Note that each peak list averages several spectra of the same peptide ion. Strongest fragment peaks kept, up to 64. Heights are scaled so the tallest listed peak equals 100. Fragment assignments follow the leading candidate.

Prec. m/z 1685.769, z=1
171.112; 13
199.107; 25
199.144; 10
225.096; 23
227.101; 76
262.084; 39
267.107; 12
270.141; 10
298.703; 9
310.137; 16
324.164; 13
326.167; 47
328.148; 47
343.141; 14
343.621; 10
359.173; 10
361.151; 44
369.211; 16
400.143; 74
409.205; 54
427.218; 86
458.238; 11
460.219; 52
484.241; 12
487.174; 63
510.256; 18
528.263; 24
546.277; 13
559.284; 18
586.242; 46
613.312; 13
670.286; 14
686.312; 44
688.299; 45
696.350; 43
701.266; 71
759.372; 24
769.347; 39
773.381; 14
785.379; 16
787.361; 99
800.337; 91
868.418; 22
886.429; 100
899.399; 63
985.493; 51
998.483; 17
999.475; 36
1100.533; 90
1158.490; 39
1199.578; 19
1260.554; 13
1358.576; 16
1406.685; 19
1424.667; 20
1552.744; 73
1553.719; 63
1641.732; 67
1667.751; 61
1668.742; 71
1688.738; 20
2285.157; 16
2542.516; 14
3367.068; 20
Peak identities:
400.143  y3 +HED
487.174  y4 +S
586.242  y5 +V
701.266  y6 +D
800.337  y7 +V
899.399  y8 +V
998.483  y9 +V
1158.490  y10 +C[+57.0215]
199.107  b2 +TP
328.148  b3 +E
427.218  b4 +V
528.263  b5 +T
688.299  b6 +C[+57.0215]
787.361  b7 +V
886.429  b8 +V
985.493  b9 +V
1100.533  b10 +D
1199.578  b11 +V
1552.744  b14 +SHE
769.347  b7-18
868.418  b8-18
171.112  a2
759.372  a7
1667.751  precursor-18
1668.742  precursor-17
199.144  internal-VV
225.096  internal-SH
227.101  internal-PE
262.084  internal-TC[+57.0215]
267.107  internal-HE
324.164  internal-VSH
326.167  internal-PEV
343.141  internal-VTC[+57.0215]-18
359.173  internal-C[+57.0215]VV
361.151  internal-VTC[+57.0215]
458.238  internal-C[+57.0215]VVV
460.219  internal-VTC[+57.0215]V
686.312  internal-PEVTC[+57.0215]V
Possible peptides: {"TPEVTC[+57.0215]VVVDVSHED": "almost certain, 99%"}
Modified residues: carbamidomethylation on C6 | Chemical formula: C70H112N18O28S | Monoisotopic mass: 1684.7614 Da | Cleavages seen: 12 of 14

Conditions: Tandem mass spectra were obtained by HCD.